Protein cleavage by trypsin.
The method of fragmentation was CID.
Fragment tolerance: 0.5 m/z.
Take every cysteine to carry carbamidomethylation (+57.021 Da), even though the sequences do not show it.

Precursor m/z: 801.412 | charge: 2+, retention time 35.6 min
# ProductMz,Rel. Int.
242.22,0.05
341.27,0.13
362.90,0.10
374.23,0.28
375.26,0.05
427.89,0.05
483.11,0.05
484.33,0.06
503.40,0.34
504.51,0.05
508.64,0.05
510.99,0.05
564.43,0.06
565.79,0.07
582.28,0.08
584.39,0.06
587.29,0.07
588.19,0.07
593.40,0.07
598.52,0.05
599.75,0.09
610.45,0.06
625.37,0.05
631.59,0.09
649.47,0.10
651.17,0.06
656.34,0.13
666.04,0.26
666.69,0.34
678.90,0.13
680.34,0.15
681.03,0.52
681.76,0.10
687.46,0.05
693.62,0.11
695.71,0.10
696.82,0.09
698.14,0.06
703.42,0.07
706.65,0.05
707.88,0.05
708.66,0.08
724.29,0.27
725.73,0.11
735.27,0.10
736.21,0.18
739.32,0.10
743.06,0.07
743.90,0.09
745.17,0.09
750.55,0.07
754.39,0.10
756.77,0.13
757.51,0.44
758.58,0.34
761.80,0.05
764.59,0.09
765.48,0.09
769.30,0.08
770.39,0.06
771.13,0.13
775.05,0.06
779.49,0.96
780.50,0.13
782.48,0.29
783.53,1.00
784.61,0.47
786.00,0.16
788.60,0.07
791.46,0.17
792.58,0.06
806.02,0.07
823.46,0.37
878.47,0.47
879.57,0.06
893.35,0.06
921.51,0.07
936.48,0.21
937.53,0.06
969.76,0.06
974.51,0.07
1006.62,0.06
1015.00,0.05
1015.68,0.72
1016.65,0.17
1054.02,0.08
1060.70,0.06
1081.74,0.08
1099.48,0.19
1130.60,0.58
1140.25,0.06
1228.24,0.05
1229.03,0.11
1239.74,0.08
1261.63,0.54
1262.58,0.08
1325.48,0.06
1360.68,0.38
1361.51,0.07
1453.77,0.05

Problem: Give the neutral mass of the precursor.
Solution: (m/z − 1.00728) × 2 = 1600.809 Da.

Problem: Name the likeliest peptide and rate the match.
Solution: LQVMDHVLYEAQR
Certainty: 0.99
Other contenders: none found

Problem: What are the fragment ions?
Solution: b2 242.22, b3 341.27, b6(2+) 362.90, y3 374.23, y3 isotope 375.26, y4 503.40, y4 isotope 504.51, y9(2+) 565.79, b5 587.29, y10(2+) 631.59, y11(2+) 681.03, b6 724.29, y12(2+) 745.17, y6 779.49, y6 isotope 780.50, b7 823.46, y7 878.47, y7 isotope 879.57, b8 936.48, b8 isotope 937.53, y8 1015.68, y8 isotope 1016.65, b9 1099.48, y9 1130.60, y10 1261.63, y10 isotope 1262.58, y11 1360.68, y11 isotope 1361.51

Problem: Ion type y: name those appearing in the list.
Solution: y3, y4, y6, y7, y8, y9, y10, y11 and y12.